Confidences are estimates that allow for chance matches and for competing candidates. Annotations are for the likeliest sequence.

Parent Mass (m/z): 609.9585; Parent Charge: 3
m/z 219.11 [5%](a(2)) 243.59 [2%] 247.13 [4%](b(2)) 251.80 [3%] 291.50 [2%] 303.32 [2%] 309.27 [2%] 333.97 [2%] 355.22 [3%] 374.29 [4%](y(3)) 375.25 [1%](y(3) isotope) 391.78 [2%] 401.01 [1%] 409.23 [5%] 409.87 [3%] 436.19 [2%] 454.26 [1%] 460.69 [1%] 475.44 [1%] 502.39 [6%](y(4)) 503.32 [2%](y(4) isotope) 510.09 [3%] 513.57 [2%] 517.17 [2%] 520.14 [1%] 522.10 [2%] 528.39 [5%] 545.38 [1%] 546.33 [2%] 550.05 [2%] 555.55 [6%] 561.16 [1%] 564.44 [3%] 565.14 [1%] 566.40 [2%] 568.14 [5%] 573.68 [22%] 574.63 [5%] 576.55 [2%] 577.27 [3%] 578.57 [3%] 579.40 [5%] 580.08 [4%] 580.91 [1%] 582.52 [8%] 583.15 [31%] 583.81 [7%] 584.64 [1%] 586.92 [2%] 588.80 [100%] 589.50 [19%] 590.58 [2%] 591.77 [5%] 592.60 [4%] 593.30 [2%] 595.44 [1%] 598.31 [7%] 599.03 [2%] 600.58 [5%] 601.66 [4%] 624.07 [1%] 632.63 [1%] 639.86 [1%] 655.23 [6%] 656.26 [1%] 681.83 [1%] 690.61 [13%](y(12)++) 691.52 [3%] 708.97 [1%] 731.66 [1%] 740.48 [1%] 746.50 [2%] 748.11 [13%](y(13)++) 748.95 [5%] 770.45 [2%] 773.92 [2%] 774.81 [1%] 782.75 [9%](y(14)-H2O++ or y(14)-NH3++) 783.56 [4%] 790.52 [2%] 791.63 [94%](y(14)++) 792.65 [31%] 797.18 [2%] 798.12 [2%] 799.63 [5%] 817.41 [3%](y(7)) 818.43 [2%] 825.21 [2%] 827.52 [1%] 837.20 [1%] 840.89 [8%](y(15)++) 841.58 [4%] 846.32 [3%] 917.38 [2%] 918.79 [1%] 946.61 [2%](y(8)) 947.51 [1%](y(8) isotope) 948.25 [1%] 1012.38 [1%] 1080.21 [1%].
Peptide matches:
1) M[Oxidation]VSDAAKYEAEDKAQR - 0.99
Modifications: oxidation on M1 | Explained intensity: 29% | From protein: Heat shock protein 70 (Tb11.01.3110, Q383E5) | Position in protein: 521-536 | Neutral mass: 1826.854 Da

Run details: Sample species: Trypanosoma brucei. Experimental condition: material: cell lysate; treatment: affinity pull-down with TbUMSBP2 bait; extract: high-salt eluate, SDS-PAGE gel band, tryptic digest. Protein cleavage by trypsin. Fragmentation was carried out by CID, with LTQ Orbitrap as the instrument. MS2 resolution: low (0.5 m/z tolerance).